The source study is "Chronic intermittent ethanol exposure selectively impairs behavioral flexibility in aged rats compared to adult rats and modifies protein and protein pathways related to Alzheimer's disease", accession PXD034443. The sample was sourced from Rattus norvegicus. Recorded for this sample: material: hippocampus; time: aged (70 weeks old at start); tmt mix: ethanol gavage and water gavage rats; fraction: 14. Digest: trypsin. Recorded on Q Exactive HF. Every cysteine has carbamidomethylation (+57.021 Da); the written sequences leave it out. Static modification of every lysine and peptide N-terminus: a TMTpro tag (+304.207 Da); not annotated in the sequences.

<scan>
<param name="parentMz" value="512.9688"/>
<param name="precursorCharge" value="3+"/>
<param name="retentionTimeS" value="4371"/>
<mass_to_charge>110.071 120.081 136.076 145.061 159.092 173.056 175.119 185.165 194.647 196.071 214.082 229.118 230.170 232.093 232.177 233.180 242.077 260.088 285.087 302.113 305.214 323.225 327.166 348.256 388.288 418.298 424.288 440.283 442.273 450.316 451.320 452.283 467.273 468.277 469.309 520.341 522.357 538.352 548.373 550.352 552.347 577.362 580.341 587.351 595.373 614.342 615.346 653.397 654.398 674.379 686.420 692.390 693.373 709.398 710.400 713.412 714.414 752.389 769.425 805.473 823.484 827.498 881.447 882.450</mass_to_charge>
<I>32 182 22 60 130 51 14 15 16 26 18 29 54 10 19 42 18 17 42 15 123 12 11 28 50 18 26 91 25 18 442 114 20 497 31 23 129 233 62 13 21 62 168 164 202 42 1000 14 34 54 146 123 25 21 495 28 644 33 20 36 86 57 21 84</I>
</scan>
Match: YFVLN[+0.9840]GSK
Match confidence: 0.99
Runners-up: none
Elemental formula: C60[13C]14H115N11[15N]4O19
Theoretical neutral mass: 1535.8845 Da
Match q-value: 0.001
Protein: Complex I assembly factor ACAD9, mitochondrial (Acad9, B1WC61)
Precursor neutral mass: 1535.885 Da
Stretches of unproven order: none
Matched peaks: [(120.081, "F immonium"), (136.076, "Y immonium"), (145.061, "internal-GS"), (173.056, "internal-N[+0.9840]G"), (229.118, "internal-LN[+0.9840]"), (242.077, "internal-N[+0.9840]GS-H2O"), (260.088, "internal-N[+0.9840]GS"), (305.214, "intact tag"), (440.283, "a1+"), (451.320, "y1+"), (468.277, "b1+"), (520.341, "y2-H2O+"), (538.352, "y2+"), (577.362, "y3-H2O+"), (587.351, "a2+"), (595.373, "y3+"), (615.346, "b2+"), (686.420, "a3+"), (692.390, "y4-H2O+"), (693.373, "y4-NH3+"), (710.400, "y4+"), (714.414, "b3+"), (805.473, "y5-H2O+"), (823.484, "y5+"), (827.498, "b4+")]